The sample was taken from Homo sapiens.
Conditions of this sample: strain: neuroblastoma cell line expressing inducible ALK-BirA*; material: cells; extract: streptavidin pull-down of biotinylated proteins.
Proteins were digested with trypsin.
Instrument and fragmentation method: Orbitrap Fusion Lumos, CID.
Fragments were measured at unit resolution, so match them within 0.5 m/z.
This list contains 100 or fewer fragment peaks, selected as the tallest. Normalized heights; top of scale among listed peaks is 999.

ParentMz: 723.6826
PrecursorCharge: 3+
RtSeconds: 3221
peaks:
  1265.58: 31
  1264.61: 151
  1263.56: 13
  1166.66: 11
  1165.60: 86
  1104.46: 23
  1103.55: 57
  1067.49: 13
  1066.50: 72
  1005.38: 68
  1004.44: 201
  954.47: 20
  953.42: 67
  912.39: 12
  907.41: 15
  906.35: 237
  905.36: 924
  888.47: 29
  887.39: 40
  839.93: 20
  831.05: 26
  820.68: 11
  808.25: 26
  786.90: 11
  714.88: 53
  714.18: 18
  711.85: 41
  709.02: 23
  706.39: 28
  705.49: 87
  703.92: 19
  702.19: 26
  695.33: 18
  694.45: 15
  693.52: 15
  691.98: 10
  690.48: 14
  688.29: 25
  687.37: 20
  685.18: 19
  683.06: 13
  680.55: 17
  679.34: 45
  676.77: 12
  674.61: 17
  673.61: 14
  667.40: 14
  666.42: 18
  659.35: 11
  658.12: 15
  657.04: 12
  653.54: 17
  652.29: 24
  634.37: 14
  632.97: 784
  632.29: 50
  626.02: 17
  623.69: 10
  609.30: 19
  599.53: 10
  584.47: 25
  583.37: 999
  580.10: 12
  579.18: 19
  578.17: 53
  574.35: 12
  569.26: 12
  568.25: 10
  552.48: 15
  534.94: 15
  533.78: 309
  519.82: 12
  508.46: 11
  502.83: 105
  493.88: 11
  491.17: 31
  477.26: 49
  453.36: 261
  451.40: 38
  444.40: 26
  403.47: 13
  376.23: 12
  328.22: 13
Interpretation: [TMTpro]-M[Oxidation]AEGDELVVPETSDNSR (99%)
Modifications: a TMTpro tag on the N-terminus and oxidation on M1
Molecular formula: C82[13C]7H146N22[15N]2O36S
Precursor error: +1.5 ppm
Intensity explained: 81%
Bond coverage: 9 of 16
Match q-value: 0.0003
Protein: Serine/threonine-protein kinase MRCK alpha (CDC42BPA, Q5VT25)
Position in protein: 1515-1531
Species: Homo sapiens
Measured neutral mass: 2168.026 Da
Peak identities:
b8 2+	583.37
y8	905.36
b9 2+	632.97
b7 2+	533.78
y8 2+	453.36
y8 iso1	906.35
y9	1004.44
b9	1264.61
y9 2+	502.83
b8	1165.60
b7	1066.50
y9 iso1	1005.38
b6	953.42
y10	1103.55
y5	578.17
y6	679.34
y8-H2O	887.39
b9 iso1	1265.58
y4	491.17
y7	808.25
b13-H2O 2+	831.05
b3	652.29
y10 iso1	1104.46
y5 iso1	579.18
b7 iso1	1067.49
b8 iso1	1166.66